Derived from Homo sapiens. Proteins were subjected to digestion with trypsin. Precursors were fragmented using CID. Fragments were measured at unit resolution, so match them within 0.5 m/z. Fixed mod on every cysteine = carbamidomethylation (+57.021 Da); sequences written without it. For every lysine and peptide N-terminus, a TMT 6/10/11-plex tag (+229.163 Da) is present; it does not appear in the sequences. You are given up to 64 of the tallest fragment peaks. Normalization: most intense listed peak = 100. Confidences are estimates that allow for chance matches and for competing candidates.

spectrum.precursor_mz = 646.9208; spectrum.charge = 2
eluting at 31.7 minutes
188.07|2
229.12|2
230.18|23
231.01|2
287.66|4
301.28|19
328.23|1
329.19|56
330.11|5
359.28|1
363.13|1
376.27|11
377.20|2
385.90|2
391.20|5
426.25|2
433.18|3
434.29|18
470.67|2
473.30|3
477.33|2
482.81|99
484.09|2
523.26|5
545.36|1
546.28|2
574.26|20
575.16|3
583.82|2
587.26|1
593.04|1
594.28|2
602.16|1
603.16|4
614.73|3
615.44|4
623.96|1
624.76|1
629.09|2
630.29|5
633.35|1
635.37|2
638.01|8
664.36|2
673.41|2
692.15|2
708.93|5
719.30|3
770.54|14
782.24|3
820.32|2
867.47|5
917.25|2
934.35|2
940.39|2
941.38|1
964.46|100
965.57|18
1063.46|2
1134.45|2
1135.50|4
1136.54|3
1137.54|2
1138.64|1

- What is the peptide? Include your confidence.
  1. VPPPVPTK | 99%

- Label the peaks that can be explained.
  964.46 → y_7+
482.81 → y_7++
329.19 → b_1+
574.26 → y_3+
301.28 → a_1+
965.57 → y_7+ iso1
434.29 → y_6++
770.54 → y_5+
376.27 → y_1+
638.01 → precursor-H2O++
867.47 → y_6+
523.26 → b_3+
575.16 → y_3+ iso1
719.30 → b_5+
377.20 → y_1+ iso1